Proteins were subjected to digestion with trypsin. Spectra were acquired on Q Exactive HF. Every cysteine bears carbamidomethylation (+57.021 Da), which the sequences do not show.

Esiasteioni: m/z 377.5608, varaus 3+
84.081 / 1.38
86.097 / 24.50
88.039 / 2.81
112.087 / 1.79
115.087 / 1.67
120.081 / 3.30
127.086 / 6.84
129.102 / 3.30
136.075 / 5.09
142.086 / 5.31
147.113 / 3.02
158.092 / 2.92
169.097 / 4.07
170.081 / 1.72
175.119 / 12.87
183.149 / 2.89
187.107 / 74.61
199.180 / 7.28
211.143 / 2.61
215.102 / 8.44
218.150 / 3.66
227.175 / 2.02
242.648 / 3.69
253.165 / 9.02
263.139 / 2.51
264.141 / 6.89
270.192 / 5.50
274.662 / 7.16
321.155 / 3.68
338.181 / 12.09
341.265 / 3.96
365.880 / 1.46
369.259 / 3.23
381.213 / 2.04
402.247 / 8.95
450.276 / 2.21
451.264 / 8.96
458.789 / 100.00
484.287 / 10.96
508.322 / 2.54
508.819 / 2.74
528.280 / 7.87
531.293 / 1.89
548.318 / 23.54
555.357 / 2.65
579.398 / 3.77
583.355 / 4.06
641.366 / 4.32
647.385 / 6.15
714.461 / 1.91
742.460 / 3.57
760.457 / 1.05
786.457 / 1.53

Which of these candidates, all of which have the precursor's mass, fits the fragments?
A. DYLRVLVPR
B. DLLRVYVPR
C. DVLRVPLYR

Chosen: C (DVLRVPLYR).

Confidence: 99%
Peaks accounted for: 458.79: y7++, 187.11: a2+, 86.10: Imm-L/I, 548.32: y4+, 175.12: y1+, 338.18: y2+, 484.29: b4+, 451.26: y3+, 402.25: y6++, 215.10: b2+, 274.66: y4++, 647.39: y5+, 270.19: int LR, 136.08: Imm-Y, 583.36: b5+, 242.65: b4++, 321.16: y2-NH3+, 369.26: int VLR, 158.09: y1-NH3+, 183.15: int PL-CO, 88.04: a1+, 508.82: y8++ iso1, 555.36: a5+, 211.14: int PL, 508.32: y8++, 450.28: y7-NH3++, 531.29: y4-NH3+, 112.09: Imm-R-NH3, 786.46: y6-NH3+